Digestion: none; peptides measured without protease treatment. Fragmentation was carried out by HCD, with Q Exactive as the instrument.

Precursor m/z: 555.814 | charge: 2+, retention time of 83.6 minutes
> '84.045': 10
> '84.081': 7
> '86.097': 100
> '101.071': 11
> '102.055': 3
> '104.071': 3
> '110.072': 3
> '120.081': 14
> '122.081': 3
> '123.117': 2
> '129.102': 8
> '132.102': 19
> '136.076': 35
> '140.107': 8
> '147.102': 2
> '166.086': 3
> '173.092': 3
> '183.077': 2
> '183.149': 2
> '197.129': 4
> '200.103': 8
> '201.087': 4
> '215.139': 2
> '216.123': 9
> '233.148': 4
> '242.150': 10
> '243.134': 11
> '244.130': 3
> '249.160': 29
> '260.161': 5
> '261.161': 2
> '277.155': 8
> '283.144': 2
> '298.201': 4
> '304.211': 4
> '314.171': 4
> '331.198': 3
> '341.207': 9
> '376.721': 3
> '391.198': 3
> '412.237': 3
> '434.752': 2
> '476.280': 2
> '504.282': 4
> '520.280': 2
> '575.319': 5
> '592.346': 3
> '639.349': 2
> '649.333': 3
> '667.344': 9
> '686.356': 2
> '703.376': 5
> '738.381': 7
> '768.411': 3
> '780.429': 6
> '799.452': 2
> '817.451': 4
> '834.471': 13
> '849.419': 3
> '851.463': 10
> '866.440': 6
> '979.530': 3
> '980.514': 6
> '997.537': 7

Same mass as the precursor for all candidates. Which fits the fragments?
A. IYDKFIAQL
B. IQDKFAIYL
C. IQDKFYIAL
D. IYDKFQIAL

It's A: IYDKFIAQL. Series b and y, matched ions: 11 for A, 5 for B, 4 for C and 7 for D.

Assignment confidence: 0.99
Peak identities:
84.045 → immonium Q-NH3
84.081 → immonium K-NH3
86.097 → immonium L/I
101.071 → immonium Q
120.081 → immonium F
132.102 → y1
136.076 → immonium Y
200.103 → internal-AQ
242.150 → y2-H2O
243.134 → y2-NH3
244.130 → internal-DK
249.160 → a2
260.161 → y2
261.161 → internal-FI
277.155 → b2
314.171 → y3-NH3
331.198 → y3
391.198 → internal-DKF
504.282 → internal-DKFI
520.280 → b4
639.349 → a5
649.333 → b5-H2O
667.344 → b5
780.429 → b6
817.451 → y7-NH3
834.471 → y7
851.463 → b7
979.530 → b8
980.514 → y8-NH3
997.537 → y8